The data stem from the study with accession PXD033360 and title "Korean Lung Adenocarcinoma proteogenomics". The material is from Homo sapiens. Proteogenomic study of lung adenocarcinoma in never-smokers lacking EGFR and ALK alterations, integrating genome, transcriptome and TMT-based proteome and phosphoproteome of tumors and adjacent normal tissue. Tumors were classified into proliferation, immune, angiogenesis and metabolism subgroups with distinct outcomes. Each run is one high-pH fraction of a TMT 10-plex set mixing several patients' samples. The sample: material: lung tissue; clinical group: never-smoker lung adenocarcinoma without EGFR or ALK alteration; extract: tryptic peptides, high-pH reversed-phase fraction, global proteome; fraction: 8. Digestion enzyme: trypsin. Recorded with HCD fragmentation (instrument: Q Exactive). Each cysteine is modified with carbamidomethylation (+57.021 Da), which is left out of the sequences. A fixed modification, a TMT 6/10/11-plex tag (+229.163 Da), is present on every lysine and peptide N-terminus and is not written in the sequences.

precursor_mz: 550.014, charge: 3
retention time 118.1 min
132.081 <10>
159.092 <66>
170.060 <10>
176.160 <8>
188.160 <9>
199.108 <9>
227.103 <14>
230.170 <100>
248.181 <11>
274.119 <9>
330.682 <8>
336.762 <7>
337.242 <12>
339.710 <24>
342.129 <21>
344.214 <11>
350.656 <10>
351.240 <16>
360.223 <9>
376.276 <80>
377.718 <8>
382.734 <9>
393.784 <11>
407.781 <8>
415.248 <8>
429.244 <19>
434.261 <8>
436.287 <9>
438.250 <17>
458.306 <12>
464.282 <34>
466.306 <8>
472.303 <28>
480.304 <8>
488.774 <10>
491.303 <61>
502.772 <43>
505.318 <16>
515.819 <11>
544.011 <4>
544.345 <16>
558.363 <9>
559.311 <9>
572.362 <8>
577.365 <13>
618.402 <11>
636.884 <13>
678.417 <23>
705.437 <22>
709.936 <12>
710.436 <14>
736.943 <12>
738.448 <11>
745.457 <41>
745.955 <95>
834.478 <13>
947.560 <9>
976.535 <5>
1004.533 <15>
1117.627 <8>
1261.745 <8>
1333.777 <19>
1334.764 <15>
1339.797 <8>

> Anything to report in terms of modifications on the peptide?
No.

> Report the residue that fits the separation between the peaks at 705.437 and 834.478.
Gap: 129.041 | Match: glutamate (E) | Residue mass: 129.043

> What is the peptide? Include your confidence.
NKLESLEK
Estimated probability: 99%
Lower-ranked matches: none

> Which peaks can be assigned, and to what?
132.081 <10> ?
159.092 <66> ?
170.060 <10> ?
176.160 <8> ?
188.160 <9> ?
199.108 <9> ?
227.103 <14> ?
230.170 <100> cleaved tag
248.181 <11> ?
274.119 <9> ?
330.682 <8> ?
336.762 <7> ?
337.242 <12> ?
339.710 <24> ?
342.129 <21> ?
344.214 <11> b_1
350.656 <10> ?
351.240 <16> b_2++
360.223 <9> ?
376.276 <80> y_1
377.718 <8> ?
382.734 <9> ?
393.784 <11> ?
407.781 <8> b_3++
415.248 <8> ?
429.244 <19> ?
434.261 <8> ?
436.287 <9> ?
438.250 <17> ?
458.306 <12> ?
464.282 <34> ?
466.306 <8> ?
472.303 <28> b_4++
480.304 <8> ?
488.774 <10> ?
491.303 <61> ?
502.772 <43> ?
505.318 <16> y_2
515.819 <11> b_5++
544.011 <4> precursor-H2O+++
544.345 <16> ?
558.363 <9> ?
559.311 <9> ?
572.362 <8> b_6++
577.365 <13> ?
618.402 <11> y_3
636.884 <13> b_7++
678.417 <23> ?
705.437 <22> y_4
709.936 <12> ?
710.436 <14> ?
736.943 <12> ?
738.448 <11> ?
745.457 <41> ?
745.955 <95> ?
834.478 <13> y_5
947.560 <9> y_6
976.535 <5> ?
1004.533 <15> ?
1117.627 <8> ?
1261.745 <8> ?
1333.777 <19> ?
1334.764 <15> ?
1339.797 <8> ?